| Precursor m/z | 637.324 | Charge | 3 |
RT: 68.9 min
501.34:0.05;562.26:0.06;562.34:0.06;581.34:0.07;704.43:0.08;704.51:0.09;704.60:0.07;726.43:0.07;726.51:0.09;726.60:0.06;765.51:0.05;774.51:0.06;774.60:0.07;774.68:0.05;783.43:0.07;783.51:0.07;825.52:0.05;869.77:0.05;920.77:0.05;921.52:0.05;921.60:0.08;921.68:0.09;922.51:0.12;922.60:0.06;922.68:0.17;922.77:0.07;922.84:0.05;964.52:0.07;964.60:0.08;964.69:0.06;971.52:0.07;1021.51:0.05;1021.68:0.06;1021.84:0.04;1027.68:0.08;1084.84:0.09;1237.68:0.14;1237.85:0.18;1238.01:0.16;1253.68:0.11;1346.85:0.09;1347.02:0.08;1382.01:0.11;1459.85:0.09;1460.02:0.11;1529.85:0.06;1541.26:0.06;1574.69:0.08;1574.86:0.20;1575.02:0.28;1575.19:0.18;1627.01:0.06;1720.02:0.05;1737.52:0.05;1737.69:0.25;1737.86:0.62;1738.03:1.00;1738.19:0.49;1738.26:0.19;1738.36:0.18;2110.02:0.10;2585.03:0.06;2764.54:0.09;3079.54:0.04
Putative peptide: not identified
Measured neutral mass: 1908.950 Da

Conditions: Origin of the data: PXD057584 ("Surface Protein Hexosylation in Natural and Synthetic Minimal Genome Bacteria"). The study's record names Mycoplasmoides genitalium G37 and Mycoplasma mycoides subsp. capri str. GM12. Recorded for this sample: strain: JCVI-Syn3A; material: membrane-enriched cell fraction; genotype: synthetic minimal genome; medium: SP4 medium with 3 mg/mL maltose; time: stationary phase; extract: trypsin/Lys-C digest, C18 cleanup. The protease used was trypsin. Mass spectrometer used: LTQ Orbitrap Velos Pro. Low-resolution MS/MS; allow 0.5 m/z on fragment masses.